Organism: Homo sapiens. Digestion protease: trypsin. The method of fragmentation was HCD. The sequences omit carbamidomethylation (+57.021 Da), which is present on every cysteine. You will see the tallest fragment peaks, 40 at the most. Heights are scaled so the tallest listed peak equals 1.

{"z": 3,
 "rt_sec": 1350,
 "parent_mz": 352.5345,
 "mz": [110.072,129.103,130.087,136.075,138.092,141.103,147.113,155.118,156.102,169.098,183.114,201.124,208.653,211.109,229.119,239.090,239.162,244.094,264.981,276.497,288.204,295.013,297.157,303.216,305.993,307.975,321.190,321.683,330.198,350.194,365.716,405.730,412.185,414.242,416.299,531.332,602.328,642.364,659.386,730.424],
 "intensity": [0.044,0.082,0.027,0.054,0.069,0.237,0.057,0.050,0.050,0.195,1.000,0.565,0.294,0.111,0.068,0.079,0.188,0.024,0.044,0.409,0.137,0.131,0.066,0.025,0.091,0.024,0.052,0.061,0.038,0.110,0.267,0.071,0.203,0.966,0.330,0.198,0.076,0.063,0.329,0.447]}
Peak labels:
y1 +K 147.113
y2 +R 303.216
y3 +L 416.299
y3(2+) 208.653
y4 +D 531.332
y5 +Q 659.386
y5(2+) 330.198
y6 +A 730.424
y6(2+) 365.716
y7(2+) +P 414.242
y7(3+) 276.497
b2 +EV 229.119
y1-18 129.103
y1-17 130.087
y5-17 642.364
y5-18(2+) 321.190
y5-17(2+) 321.683
y7-17(2+) 405.730
b2-18 211.109
a2 201.124
internal PA-28 141.103
internal PA 169.098
internal QD 244.094
internal PAQ 297.157
internal PAQD 412.185
Proposed peptide: EVPAQDLRK (very strong)
Share of listed intensity explained: 71% | Protein match: Cell division cycle 7-related protein kinase (CDC7, O00311) | Organism: Homo sapiens | Observed mass: 1054.582 Da | Residues the ladder does not order: E1-V2